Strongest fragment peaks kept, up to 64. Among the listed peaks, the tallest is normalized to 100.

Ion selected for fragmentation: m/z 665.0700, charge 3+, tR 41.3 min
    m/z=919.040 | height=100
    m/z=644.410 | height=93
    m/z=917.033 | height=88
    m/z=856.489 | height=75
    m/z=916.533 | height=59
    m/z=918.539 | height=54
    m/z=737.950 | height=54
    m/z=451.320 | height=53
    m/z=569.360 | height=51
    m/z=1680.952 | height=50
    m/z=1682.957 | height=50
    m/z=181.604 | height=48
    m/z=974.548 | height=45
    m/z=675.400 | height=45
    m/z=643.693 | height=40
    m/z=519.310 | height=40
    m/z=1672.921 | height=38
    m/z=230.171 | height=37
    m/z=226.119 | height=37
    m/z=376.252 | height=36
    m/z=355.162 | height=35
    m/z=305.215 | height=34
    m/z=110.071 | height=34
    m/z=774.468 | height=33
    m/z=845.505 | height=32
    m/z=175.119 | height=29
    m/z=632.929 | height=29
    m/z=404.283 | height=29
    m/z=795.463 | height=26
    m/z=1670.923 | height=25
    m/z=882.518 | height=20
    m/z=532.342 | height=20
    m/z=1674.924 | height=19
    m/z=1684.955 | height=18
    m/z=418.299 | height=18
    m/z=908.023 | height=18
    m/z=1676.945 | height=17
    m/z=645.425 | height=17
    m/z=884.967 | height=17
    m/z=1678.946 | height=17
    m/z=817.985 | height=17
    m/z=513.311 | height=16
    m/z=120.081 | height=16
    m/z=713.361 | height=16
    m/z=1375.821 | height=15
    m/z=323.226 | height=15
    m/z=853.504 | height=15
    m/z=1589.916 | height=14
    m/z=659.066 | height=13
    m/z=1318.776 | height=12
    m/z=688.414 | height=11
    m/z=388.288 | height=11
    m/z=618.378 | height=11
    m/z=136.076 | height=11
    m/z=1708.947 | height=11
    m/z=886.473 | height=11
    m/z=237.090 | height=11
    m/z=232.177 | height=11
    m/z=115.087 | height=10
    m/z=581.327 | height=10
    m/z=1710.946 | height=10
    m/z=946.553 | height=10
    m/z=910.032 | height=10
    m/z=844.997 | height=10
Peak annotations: y1 +R = 175.119, y6 = 644.410, y8 +PD = 856.489, y10 +SK(tmtpro) = 1375.821, y10^2 = 688.414, y11^2 +V = 737.950, y12 +D = 1589.916, y12^2 = 795.463, b1 +(tmtpro)-V = 404.283, b2 +D = 519.310, b3 +V = 618.378, b5^2 +SK(tmtpro) = 569.360, b7^2 +PD = 675.400, b10^2 +LTA = 817.985, b11^2 +A = 853.504, y5-18 = 513.311, b11-17^2 = 844.997, precursor-18^3 = 659.066, tag ion = 305.215
Best match: (tmtpro)-VDVSK(tmtpro)PDLTAALR
Estimated probability: 99%
Close rivals: nothing close
Formula: C76[13C]14H155N19[15N]4O26
Calculated mass: 1992.1865 Da
Intensity explained: 32%
Residues whose order the peaks leave open: S4-K5, P6-D7, L8-A10

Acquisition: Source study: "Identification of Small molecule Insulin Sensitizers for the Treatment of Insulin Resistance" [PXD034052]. The sample material stems from Mus musculus. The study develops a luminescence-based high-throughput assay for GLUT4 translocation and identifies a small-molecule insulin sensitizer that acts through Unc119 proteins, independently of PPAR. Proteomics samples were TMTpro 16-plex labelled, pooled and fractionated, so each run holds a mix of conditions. Sample details: multiplex: pooled TMTpro-16plex channels of mixed experimental conditions. The proteins underwent trypsin digestion. Recorded with HCD fragmentation (instrument: Orbitrap Eclipse).